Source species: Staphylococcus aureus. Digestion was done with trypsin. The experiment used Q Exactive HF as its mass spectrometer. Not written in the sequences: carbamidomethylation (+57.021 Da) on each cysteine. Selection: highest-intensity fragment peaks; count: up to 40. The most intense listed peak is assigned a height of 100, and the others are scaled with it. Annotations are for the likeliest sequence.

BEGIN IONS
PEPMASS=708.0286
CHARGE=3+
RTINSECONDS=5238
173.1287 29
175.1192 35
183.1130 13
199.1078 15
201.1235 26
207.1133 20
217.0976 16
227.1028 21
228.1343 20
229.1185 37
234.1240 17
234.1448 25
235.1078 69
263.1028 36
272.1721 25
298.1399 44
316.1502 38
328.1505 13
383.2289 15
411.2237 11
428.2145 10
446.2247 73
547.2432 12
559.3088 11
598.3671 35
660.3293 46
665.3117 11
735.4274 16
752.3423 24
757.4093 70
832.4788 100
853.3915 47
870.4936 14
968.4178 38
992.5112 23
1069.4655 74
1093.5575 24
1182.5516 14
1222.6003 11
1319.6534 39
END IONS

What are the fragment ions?
y_1: 175.1192
PE-CO internal: 199.1078
a_2: 201.1235
PE internal: 227.1028
LN internal: 228.1343
b_2: 229.1185
y_2: 272.1721
b_3-H2O: 298.1399
b_3: 316.1502
PET internal: 328.1505
b_4-H2O: 411.2237
y_6: 598.3671
y_12(2+): 660.3293
y_7: 735.4274
y_8: 832.4788
y_9: 992.5112
y_10: 1093.5575
y_11: 1222.6003
y_12: 1319.6534

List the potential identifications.
#1 LDSLLNFPETCPHGGVIPR: 99%
Further peaks fit a co-eluting peptide: FSITDTSMMLDR, charge 2, m/z 708.83; its peaks: b_2 235.1078, b_6 665.3117, b_7 752.3423, y_7 853.3915, y_8 968.4178, y_9 1069.4655, y_10 1182.5516